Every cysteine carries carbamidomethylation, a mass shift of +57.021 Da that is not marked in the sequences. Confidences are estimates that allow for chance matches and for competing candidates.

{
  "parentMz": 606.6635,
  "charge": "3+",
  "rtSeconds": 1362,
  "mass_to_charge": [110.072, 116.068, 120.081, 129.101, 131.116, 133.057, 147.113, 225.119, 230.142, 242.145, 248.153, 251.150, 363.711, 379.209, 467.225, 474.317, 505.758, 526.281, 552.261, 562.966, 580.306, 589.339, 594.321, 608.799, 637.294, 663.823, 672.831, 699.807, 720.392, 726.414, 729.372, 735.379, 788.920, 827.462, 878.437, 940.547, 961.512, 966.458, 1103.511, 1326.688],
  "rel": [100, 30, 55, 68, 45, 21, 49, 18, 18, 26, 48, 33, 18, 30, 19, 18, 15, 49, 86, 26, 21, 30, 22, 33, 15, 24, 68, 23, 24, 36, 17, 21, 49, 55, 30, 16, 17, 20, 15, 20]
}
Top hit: LQHLENE(+14.02)LTHDIITK, probability 0.80; or LQHLE(+14.02)NELTHDIITK, probability 0.10
Positional isomers that this scan does not fully resolve.
Protein: Alpha-1-antitrypsin (SERPINA1, P01009) | Protein positions: 284-298 | Protein's organism: Homo sapiens | Neutral mass: 1816.969 Da
Ion assignments under the best match:
- 110.072: immonium H
- 672.831: b11++
- 129.101: y1-H2O
- 827.462: y7
- 526.281: y13+++
- 147.113: y1
- 788.920: y13++
- 726.414: y6
- 251.150: int HL
- 379.209: b3
- 116.068: y2-NH3++
- 878.437: b7
- 663.823: b11-H2O++
- 720.392: y12++
- 735.379: b6
- 1326.688: y11
- 467.225: int LTHD
- 363.711: y6++
- 729.372: b12++
- 940.547: y8

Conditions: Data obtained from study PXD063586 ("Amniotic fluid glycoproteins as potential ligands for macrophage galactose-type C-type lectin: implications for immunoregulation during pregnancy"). This sample is of Homo sapiens origin. Recorded for this sample: material: amniotic fluid. The digesting enzyme was trypsin. Mass spectrometer used: Orbitrap Exploris 480.